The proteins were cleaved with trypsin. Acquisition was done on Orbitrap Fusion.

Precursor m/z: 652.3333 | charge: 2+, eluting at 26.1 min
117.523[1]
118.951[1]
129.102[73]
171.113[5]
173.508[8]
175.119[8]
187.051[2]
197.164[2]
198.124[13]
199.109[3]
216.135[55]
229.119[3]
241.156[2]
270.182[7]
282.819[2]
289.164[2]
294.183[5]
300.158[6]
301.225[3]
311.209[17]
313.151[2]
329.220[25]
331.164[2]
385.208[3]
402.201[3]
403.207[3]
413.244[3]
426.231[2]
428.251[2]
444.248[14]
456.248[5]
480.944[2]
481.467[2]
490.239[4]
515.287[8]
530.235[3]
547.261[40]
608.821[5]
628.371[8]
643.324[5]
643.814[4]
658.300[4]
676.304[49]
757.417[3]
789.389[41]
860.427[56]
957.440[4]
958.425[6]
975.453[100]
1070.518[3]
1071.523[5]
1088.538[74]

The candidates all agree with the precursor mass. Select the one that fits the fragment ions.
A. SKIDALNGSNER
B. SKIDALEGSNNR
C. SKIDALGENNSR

Chosen: B (SKIDALEGSNNR). b and y ions matched in the spectrum: 12 for A, 17 for B and 13 for C.

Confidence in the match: 99%
Peak annotations: 175.119 [y1]; 289.164 [y2]; 403.207 [y3]; 490.239 [y4]; 547.261 [y5]; 676.304 [y6]; 789.389 [y7]; 860.427 [y8]; 975.453 [y9]; 1088.538 [y10]; 608.821 [y11^2+]; 216.135 [b2]; 329.220 [b3]; 444.248 [b4]; 515.287 [b5]; 628.371 [b6]; 757.417 [b7]; 530.235 [y5-17]; 658.300 [y6-18]; 957.440 [y9-18]; 958.425 [y9-17]; 198.124 [b2-18]; 199.109 [b2-17]; 311.209 [b3-18]; 301.225 [a3]; 229.119 [ID internal]; 300.158 [IDA internal]; 413.244 [IDAL internal]; 428.251 [KIDA internal]